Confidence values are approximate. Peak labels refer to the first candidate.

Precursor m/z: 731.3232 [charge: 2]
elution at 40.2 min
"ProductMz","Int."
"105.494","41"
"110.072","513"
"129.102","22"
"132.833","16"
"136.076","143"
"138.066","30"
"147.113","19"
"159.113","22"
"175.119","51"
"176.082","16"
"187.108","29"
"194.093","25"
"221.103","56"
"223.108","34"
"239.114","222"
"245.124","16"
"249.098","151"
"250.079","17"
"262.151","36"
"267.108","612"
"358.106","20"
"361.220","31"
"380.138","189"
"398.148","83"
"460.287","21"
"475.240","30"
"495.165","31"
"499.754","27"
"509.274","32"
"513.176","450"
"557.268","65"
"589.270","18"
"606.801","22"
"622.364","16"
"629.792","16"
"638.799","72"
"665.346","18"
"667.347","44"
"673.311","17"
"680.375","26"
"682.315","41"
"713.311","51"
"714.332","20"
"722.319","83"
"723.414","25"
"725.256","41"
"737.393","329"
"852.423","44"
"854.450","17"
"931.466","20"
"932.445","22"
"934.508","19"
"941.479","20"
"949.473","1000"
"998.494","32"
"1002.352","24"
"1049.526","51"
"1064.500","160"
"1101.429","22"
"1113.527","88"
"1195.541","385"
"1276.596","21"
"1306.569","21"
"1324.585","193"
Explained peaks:
- Imm-H, 110.072
- Imm-Y, 136.076
- int VS-CO, 159.113
- y1, 175.119
- int VS, 187.108
- a2, 239.114
- y2-NH3, 245.124
- b2-H2O, 249.098
- y2, 262.151
- b2, 267.108
- y3, 361.220
- b3-H2O, 380.138
- b3, 398.148
- y4, 460.287
- y9^2, 475.240
- b4-H2O, 495.165
- b4, 513.176
- y11-H2O^2, 589.270
- y6, 680.375
- p-H2O^2, 722.319
- b6, 725.256
- y7, 737.393
- y8, 852.423
- y9-H2O, 931.466
- y9-NH3, 932.445
- y9, 949.473
- b9, 1002.352
- y10, 1064.500
- b10, 1101.429
- y11, 1195.541
- y12-H2O, 1306.569
- y12, 1324.585
Putative peptide: HEMDPDGGYVVSR (99%)
Mods: none | Calculated mass: 1460.6354 Da | Error: -2.4 ppm | Intensity explained: 83% | Protein: Beta-galactosidase (PBR_1723, D8DW02) | Residues: 377-389 | Taxon: Segatella baroniae | Residues whose order the peaks leave open: G8-Y9

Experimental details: Derived from Segatella baroniae B14. The sample: strain: B14; material: cells; medium: M2-B. Digestion was done with trypsin. Instrument used: Q Exactive HF. Fragmentation used: HCD.